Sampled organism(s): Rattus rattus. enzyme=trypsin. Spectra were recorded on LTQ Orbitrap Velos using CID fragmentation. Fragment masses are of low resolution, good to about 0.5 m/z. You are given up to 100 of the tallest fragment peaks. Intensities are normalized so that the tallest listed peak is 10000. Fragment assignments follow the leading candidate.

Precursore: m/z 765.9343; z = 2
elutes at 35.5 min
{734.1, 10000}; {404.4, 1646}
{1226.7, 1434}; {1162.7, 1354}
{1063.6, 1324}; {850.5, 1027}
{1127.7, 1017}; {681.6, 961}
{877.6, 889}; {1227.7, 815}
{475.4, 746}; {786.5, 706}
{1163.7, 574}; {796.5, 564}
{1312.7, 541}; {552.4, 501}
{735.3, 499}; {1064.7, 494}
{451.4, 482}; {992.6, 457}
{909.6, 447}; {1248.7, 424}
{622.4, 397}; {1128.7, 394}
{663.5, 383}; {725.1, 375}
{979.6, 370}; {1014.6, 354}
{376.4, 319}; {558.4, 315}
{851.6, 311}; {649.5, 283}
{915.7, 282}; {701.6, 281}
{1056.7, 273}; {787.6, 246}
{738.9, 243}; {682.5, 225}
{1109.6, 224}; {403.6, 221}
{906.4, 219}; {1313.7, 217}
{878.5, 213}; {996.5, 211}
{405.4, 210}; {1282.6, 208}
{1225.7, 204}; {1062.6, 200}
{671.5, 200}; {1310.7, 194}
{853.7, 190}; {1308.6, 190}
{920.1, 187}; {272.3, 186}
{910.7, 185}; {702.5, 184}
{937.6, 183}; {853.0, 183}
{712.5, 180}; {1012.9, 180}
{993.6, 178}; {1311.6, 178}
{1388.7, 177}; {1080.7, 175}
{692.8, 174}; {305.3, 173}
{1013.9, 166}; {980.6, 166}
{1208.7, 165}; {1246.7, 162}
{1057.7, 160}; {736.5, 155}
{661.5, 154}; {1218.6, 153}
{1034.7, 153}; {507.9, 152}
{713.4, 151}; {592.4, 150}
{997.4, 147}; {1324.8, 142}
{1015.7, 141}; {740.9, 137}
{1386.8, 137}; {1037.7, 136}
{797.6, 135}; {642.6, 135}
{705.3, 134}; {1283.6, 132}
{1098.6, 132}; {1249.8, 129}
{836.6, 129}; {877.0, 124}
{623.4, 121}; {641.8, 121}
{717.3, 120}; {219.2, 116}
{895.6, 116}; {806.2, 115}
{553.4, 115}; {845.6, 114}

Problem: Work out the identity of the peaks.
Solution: y1 451.4; y2 552.4; y3 681.6; y4 796.5; y5 909.6; y6 1056.7; y7 1127.7; b1 404.4; b2 475.4; b3 622.4; b5 850.5; b6 979.6; y3-18 663.5; y7-18 1109.6; b7-18 1062.6; b7-17 1063.6; a1 376.4; b1 iso1 405.4; y2 iso1 553.4; b3 iso1 623.4; y3 iso1 682.5; y4 iso1 797.6; b5 iso1 851.6; y5 iso1 910.7; b6 iso1 980.6; y6 iso1 1057.7; b7-17 iso1 1064.7; y7 iso1 1128.7

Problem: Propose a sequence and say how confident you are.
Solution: [iTRAQ8plex]-VAM[Oxidation]IDETK[iTRAQ8plex]
Probability: 0.99

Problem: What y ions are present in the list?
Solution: y1, y2, y3, y4, y5, y6 and y7.

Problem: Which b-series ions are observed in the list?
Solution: b1, b2, b3, b5 and b6.

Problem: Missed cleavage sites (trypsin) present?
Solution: None.

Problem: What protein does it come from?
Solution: MICOS complex subunit Mic60 (Immt, Q3KR86, Rattus norvegicus), residues 597 to 604.